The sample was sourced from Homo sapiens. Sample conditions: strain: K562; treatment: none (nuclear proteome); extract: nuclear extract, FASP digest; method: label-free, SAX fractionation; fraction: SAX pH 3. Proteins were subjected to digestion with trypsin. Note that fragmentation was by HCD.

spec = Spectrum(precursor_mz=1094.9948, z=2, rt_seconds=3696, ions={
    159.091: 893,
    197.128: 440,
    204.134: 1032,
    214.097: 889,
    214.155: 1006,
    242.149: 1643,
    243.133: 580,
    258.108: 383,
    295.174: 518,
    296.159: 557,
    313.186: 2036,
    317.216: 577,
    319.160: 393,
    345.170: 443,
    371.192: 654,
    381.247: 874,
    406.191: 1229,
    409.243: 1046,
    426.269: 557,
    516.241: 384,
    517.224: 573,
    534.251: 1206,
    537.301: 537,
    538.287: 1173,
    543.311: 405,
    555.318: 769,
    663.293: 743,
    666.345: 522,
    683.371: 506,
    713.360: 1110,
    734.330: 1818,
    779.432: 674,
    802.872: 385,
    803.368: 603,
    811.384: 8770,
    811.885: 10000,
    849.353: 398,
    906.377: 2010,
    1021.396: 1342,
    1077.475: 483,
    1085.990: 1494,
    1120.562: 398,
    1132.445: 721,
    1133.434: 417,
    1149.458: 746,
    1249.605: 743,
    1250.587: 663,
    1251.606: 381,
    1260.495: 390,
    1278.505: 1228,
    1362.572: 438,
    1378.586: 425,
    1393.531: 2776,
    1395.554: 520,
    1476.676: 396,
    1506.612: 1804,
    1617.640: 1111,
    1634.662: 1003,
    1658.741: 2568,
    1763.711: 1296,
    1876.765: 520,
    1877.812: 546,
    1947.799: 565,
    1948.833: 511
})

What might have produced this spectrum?
QLALEQLDEQDGDAEQSN[Deamidated]GK
Probability correct: 99%

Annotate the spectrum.
204.134: y(2), 214.155: a(2), 242.149: b(2), 243.133: int LE, 258.108: int EQ, 295.174: b(3)-H2O, 296.159: b(3)-NH3, 313.186: b(3), 319.160: y(3), 371.192: int LEQ, 406.191: y(4), 409.243: b(4)-NH3, 426.269: b(4), 516.241: y(5)-H2O, 517.224: y(5)-NH3, 534.251: y(5), 537.301: b(5)-H2O, 538.287: b(5)-NH3, 555.318: b(5), 663.293: y(6), 666.345: b(6)-NH3, 683.371: b(6), 734.330: y(7), 779.432: b(7)-NH3, 849.353: y(8), 906.377: y(9), 1021.396: y(10), 1085.990: precursor-H2O++, 1132.445: y(11)-NH3, 1149.458: y(11), 1260.495: y(12)-H2O, 1278.505: y(12), 1393.531: y(13), 1506.612: y(14), 1617.640: y(15)-NH3, 1634.662: y(15), 1763.711: y(16)